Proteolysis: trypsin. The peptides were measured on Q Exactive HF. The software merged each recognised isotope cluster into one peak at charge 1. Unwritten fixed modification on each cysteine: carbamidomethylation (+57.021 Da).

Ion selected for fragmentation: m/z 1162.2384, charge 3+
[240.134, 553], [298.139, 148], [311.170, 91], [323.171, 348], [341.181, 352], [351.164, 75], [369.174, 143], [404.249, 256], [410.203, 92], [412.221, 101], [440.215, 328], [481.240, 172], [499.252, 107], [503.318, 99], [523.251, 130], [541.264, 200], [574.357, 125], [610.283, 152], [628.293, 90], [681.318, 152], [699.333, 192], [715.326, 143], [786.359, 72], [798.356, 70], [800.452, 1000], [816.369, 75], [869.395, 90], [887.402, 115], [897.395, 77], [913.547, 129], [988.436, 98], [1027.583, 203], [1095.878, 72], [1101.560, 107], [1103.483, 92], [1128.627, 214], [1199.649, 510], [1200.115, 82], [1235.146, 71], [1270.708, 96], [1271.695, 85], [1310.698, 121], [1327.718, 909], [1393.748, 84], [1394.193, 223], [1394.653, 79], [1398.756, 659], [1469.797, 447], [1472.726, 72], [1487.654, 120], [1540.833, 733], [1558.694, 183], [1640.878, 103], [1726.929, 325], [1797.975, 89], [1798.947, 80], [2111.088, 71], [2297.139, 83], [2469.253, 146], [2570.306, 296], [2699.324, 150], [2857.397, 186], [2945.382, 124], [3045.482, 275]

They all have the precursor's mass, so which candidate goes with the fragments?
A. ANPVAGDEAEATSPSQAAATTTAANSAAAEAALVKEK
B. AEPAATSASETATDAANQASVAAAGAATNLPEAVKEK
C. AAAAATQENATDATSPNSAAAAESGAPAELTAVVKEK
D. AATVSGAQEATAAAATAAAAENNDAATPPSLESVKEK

It's B: AEPAATSASETATDAANQASVAAAGAATNLPEAVKEK.

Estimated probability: 99%
Peaks accounted for:
240.134 int PAA
298.139 b3
341.181 a4
351.164 b4-H2O
369.174 b4
404.249 y3
412.221 a5
440.215 b5
499.252 int PAATSA
503.318 y4
523.251 b6-H2O
541.264 b6
574.357 y5
610.283 b7-H2O
628.293 b7
681.318 b8-H2O
699.333 b8
786.359 b9
800.452 y7
897.395 b10-H2O
913.547 y8
1027.583 y9
1128.627 y10
1199.649 y11
1235.146 y26++
1270.708 y12
1310.698 y13-NH3
1327.718 y13
1398.756 y14
1469.797 y15
1472.726 y31++
1540.833 y16
1726.929 y18
1797.975 y19
2111.088 y22
2297.139 y24
2469.253 y26
2570.306 y27
2699.324 y28
2857.397 y30
3045.482 y32